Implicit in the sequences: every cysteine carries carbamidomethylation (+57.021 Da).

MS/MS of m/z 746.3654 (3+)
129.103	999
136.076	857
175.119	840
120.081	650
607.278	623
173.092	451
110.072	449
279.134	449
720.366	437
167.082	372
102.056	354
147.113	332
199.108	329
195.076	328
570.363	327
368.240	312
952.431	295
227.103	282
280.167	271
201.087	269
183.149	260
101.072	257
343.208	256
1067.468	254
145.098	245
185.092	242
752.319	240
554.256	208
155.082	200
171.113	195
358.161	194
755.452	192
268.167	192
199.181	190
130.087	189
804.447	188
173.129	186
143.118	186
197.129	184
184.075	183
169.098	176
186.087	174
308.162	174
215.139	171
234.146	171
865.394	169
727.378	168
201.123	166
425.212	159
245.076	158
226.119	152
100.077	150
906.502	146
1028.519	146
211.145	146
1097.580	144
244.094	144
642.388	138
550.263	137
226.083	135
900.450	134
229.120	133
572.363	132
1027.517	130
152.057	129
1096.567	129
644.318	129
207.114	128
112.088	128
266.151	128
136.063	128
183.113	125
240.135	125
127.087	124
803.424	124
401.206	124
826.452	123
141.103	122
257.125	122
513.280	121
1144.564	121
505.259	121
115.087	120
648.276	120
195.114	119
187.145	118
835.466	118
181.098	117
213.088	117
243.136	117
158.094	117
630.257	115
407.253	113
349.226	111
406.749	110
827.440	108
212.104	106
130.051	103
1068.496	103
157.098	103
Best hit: GLPPLGTIAGQAYANAMS(+79.97)TPAR [0.45]; else GLPPLGTIAGQAYANAMST(+79.97)PAR [0.40]; else anything else [0.15]
Localization is not certain.
Protein: HTH CENPB-type domain-containing protein (NCU06592, Q7S9S3)
Residues: 325-346
Species: Neurospora crassa
Measured neutral mass: 2236.074 Da
Assigned peaks under the best match:
mz,ion
101.07,immonium Q
112.09,immonium R-NH3
136.08,immonium Y
143.12,a2
158.09,y1-NH3
171.11,b2
175.12,y1
268.17,b3
343.21,y3
513.28,y5-H3PO4
644.32,y6-H3PO4
900.45,y9-H3PO4

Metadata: Sampled organism(s): Neurospora crassa. Protein digestion was performed with trypsin. Instrument | Q Exactive.